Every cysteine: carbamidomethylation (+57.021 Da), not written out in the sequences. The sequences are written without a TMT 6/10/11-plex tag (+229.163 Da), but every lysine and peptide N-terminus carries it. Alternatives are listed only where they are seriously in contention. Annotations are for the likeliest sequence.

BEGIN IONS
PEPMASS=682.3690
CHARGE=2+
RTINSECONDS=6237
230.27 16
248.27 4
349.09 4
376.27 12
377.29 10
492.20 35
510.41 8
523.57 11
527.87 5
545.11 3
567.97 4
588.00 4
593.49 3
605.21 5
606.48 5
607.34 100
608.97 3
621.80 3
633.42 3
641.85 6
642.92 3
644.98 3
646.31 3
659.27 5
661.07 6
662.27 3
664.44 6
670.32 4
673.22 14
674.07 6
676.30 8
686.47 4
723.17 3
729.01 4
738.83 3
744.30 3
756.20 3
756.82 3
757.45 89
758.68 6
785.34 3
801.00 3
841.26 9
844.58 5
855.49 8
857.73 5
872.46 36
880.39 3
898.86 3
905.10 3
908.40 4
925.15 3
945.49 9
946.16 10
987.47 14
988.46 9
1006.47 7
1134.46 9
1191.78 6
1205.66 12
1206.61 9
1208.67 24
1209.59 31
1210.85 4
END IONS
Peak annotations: 376.27 y1, 686.47 y3, 757.45 y4, 872.46 y5, 987.47 y6, 492.20 b2, 607.34 b3, 841.26 b5, 988.46 b6, 855.49 y5-NH3, 673.22 p-H2O++
Interpretation: FDDAYFK
ID confidence: 0.99
Elemental formula: C60[13C]8H96N10[15N]2O17
Error: +0.7 ppm
Intensity explained: 51%
Backbone bonds with an ion: 6 of 6
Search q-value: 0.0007
From protein: 60S ribosomal protein L6-B (PAPYR_9642, A0ABQ8UDH0)

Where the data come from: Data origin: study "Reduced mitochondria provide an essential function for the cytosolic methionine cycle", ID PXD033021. The sample analysed here came from Paratrimastix pyriformis. Digestion of the proteins employed trypsin. Precursors were fragmented using CID; instrument: Orbitrap Fusion. The fragment scans are low resolution (about ±0.5 m/z).